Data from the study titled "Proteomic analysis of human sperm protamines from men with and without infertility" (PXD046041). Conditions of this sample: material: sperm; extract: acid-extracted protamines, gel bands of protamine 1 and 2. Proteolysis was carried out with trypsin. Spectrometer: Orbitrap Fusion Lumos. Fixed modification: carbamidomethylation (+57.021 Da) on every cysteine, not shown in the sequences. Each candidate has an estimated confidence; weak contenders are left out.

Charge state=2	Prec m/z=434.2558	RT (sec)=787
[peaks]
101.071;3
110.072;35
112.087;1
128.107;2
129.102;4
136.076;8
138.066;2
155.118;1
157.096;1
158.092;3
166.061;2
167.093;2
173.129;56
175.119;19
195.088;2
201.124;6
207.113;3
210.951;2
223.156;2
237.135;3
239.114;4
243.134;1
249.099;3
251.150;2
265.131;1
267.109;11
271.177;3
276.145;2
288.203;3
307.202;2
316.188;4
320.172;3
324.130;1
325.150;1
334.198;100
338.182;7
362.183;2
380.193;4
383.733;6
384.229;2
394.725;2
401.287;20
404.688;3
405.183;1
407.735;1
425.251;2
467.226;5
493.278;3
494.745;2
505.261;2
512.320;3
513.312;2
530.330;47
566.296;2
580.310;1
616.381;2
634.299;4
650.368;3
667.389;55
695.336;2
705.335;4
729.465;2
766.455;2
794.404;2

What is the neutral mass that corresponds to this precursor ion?
Mass (neutral) 866.497 Da, computed as (m/z − 1.00728) × 2.

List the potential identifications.
TVHELIR [0.99]

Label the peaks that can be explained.
110.072 (immonium H); 112.087 (immonium R-NH3); 158.092 (y1-NH3); 173.129 (a2); 175.119 (y1); 201.124 (b2); 237.135 (internal VH); 239.114 (internal HE-CO); 243.134 (internal EL); 249.099 (internal HE-H2O); 267.109 (internal HE); 271.177 (y2-NH3); 288.203 (y2); 320.172 (b3-H2O); 334.198 (y5(2+)); 338.182 (b3); 362.183 (internal HEL-H2O); 380.193 (internal HEL); 383.733 (y6(2+)); 401.287 (y3); 425.251 (precursor-H2O(2+)); 467.226 (b4); 493.278 (internal HELI); 512.320 (y4-H2O); 530.330 (y4); 580.310 (b5); 650.368 (y5-NH3); 667.389 (y5); 766.455 (y6)

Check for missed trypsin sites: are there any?
Zero.

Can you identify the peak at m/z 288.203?
m/z 288.203 is assigned as y2, that is, the last 2 residues (IR), charge 1+.

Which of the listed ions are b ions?
b2, b3, b4 and b5.

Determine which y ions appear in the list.
y1, y2, y3, y4, y5 and y6.